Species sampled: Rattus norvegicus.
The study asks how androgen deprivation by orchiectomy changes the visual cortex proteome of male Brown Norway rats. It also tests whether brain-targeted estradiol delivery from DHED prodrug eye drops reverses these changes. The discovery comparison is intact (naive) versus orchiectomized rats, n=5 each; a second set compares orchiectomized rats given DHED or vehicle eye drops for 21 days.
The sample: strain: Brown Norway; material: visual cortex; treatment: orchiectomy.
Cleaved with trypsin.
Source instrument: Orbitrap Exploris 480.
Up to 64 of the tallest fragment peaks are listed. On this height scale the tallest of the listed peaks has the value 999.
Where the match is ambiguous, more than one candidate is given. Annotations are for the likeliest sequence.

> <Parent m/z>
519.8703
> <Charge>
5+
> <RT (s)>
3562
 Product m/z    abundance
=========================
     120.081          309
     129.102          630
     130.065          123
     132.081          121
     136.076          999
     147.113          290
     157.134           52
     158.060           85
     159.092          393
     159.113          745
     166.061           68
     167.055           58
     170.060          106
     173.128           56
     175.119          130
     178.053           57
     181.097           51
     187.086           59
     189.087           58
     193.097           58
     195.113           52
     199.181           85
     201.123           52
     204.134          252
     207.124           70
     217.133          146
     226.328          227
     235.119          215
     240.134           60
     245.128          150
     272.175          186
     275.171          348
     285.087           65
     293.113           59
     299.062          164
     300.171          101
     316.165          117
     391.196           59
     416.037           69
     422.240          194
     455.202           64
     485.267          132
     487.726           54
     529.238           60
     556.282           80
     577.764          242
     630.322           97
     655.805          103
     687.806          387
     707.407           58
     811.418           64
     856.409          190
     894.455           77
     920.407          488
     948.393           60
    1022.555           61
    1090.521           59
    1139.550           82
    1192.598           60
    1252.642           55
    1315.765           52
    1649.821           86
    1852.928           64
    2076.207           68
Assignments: 147.113 [y1 +K] | 204.134 [y2 +G] | 275.171 [y3 +A] | 422.240 [y4 +F] | 300.171 [b2 +IW] | 1139.550 [b9] | 1252.642 [b10 +I] | 129.102 [y1-H2O] | 630.322 [y6-NH3] | 272.175 [a2] | 316.165 [internal-PFA] | 120.081 [imm F] | 136.076 [imm Y] | 159.092 [imm W]
Proposed peptide: IWDTTQKEHILKYEYQPFAGK
How sure: highly likely, 90%
Modifications: none
Elemental formula: C122H179N29O34
Monoisotopic mass: 2594.3169 Da
Mass error: -0.7 ppm
Share of listed intensity explained: 41%
Backbone bonds with an ion: 7 of 20
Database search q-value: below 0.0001
Source protein: WD repeat-containing protein 1 (Wdr1, Q5RKI0)
Taxon: Rattus norvegicus
Precursor neutral mass: 2594.315 Da